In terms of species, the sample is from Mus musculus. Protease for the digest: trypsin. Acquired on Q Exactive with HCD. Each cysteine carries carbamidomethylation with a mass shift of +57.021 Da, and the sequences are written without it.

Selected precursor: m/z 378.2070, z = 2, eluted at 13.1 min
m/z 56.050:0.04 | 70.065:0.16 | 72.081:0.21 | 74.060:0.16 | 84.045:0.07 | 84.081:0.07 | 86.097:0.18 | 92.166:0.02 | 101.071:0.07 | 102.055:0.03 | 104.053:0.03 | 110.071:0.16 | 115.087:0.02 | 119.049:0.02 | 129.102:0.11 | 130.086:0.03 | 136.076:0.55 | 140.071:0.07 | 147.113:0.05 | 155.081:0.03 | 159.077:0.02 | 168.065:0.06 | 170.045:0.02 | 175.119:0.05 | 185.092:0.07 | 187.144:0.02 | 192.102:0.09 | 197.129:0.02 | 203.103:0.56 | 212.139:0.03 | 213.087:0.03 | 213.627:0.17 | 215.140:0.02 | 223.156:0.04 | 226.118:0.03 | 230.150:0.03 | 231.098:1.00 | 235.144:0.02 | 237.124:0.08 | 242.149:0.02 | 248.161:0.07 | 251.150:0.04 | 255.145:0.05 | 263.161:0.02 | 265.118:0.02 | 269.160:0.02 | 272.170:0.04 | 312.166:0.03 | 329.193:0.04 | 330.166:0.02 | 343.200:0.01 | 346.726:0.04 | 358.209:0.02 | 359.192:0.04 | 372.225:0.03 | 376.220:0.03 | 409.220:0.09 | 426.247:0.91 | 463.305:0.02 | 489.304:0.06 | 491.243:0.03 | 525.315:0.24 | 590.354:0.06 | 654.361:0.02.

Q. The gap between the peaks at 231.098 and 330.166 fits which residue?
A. For a gap of 99.068, the match is valine (V), with residue mass 99.068.

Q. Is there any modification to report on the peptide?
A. None to report.

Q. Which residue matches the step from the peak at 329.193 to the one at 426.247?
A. The gap comes to 97.054. The residue that fits is proline (P), residue mass 97.053.

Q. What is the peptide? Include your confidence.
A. TEVPGPR, 0.99

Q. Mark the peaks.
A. 70.07 is P immonium, 72.08 is V immonium, 74.06 is a1, 84.05 is E-H2O immonium, 102.06 is E immonium, 155.08 is internal PG, 175.12 is y1, 197.13 is internal VP, 203.10 is a2, 213.09 is b2-H2O, 213.63 is y4++, 231.10 is b2, 255.15 is y2-NH3, 263.16 is y5++, 272.17 is y2, 312.17 is y3-NH3, 329.19 is y3, 330.17 is b3, 409.22 is y4-NH3, 426.25 is y4, 525.32 is y5, 654.36 is y6

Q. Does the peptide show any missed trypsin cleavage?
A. Zero missed sites.